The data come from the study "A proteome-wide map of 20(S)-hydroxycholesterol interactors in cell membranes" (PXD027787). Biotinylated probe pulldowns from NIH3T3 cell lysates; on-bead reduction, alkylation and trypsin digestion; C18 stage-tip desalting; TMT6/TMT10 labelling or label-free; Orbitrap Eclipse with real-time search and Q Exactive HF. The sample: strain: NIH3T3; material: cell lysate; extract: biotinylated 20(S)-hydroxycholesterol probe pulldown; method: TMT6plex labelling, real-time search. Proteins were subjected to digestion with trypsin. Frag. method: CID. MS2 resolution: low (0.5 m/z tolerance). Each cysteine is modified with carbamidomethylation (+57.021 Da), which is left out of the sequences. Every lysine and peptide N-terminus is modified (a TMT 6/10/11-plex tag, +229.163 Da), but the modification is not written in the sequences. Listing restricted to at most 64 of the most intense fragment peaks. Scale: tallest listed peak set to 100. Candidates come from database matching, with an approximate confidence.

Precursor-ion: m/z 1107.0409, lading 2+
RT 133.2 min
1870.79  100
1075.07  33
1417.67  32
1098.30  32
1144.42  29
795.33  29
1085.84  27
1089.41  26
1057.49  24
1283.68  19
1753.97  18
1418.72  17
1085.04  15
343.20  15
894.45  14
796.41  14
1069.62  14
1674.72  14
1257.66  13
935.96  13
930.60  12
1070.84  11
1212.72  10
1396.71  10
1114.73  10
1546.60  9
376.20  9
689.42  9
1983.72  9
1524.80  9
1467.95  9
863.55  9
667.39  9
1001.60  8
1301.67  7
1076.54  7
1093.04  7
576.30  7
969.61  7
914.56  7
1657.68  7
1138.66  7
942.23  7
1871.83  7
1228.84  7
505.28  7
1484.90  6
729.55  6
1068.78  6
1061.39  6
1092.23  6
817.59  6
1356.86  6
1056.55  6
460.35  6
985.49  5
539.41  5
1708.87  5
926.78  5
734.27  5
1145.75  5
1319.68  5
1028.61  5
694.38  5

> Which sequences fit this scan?
LPVQECLSYVTCAQCR (near certain, 99%)

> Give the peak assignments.
ion	m/z
y5	694.38
y6 +T	795.33
y7 +V	894.45
y8 +Y	1057.49
y9 +S	1144.42
y10 +L	1257.66
y11 +C	1417.67
y12 +E	1546.60
y13 +Q	1674.72
y15 +PV	1870.79
y15 2+	935.96
b1 +L	343.20
b3 +PV	539.41
b4 +Q	667.39
b7 +ECL	1069.62
b9 +SY	1319.68
y13-NH3	1657.68
b8-H2O	1138.66
b9-H2O	1301.67
p-H2O 2+	1098.30
y15 isotope	1871.83

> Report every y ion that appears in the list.
y5, y6, y7, y8, y9, y10, y11, y12, y13 and y15.

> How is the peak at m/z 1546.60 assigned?
It is y12 at m/z 1546.60: the last 12 residues (ECLSYVTCAQCR), charge 1+.

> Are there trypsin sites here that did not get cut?
No, none.